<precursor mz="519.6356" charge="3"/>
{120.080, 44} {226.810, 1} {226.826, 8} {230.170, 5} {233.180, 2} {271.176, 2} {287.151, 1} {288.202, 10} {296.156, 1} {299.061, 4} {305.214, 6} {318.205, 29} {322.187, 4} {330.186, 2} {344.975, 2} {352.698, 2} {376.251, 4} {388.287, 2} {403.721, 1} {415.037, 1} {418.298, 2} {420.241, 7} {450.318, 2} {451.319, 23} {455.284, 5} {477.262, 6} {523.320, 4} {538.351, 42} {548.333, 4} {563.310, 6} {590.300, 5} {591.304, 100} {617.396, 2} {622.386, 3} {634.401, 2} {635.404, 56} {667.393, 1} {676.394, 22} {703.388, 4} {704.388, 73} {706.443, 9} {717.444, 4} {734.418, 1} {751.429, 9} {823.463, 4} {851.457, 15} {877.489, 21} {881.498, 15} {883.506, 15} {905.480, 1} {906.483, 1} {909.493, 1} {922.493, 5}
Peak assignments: {"120.080": "immonium F", "305.214": "intact tag", "318.205": "y_3++", "420.241": "b_1", "451.319": "y_1", "477.262": "b_2", "538.351": "y_2", "563.310": "a_3", "591.304": "b_3", "617.396": "y_3-H2O", "635.404": "y_3", "676.394": "a_4", "704.388": "b_4", "706.443": "y_4", "823.463": "a_5", "851.457": "b_5", "922.493": "b_6"}
Leading candidate: [+304.2071]-DGNIFAPSK[+304.2071] (confidence 99%)
Chemical formula: C58[13C]14H115N13[15N]4O20
Calculated monoisotopic mass: 1555.8855 Da
Precursor error: -0.4 ppm
Bond coverage: 8 of 8
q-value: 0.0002
Measured neutral mass: 1555.885 Da
Order not fixed by the main ion series: none

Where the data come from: The digesting enzyme was trypsin. Instrument for these spectra: Orbitrap Fusion Lumos.